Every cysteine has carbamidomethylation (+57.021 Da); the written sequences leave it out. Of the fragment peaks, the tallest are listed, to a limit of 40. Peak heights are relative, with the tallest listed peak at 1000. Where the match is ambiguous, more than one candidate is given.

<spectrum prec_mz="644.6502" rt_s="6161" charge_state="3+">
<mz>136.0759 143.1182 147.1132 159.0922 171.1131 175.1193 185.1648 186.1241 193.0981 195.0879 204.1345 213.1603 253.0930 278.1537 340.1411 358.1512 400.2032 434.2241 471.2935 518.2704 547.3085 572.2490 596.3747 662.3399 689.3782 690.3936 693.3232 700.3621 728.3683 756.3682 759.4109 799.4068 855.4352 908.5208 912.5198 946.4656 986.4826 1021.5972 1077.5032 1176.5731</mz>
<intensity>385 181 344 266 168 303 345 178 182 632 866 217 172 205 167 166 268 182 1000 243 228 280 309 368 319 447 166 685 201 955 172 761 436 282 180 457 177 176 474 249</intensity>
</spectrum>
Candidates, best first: {"HGYVDALVMFHDLTEGK": 0.99}
Modified residues: none | Elemental formula: C87H130N22O26S | Explained intensity: 53% | Cleavages seen: 12 of 16 | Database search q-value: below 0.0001 | Organism: Paracoccus denitrificans
Peak identities:
mz,ion
756.3682,b7
204.1345,y2
195.0879,b2
1077.5032,y9
946.4656,y8
855.4352,b8
136.0759,imm. Y
662.3399,y6
147.1132,y1
572.2490,b5
400.2032,y7^2+
1176.5731,y10
547.3085,y5
728.3683,a7
434.2241,y4
186.1241,y2-H2O
986.4826,b9
253.0930,HD internal
340.1411,b3-H2O
693.3232,b12^2+
358.1512,b3
Probable co-eluting peptide: VLGGGLVPGSAILVGGDPGIGK (3+), giving b2 213.1603, y5 471.2935, b7 596.3747, y8 700.3621, b11 908.5208, y10 912.5198

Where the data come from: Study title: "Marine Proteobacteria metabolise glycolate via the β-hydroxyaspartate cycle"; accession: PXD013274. The analysed material came from Paracoccus denitrificans PD1222. Sample details: strain: PD1222; material: cells; time: mid-exponential phase; extract: SDS lysate, tryptic peptides (SP3). Digestion: trypsin. The mass spectrometer used for acquisition was Q Exactive.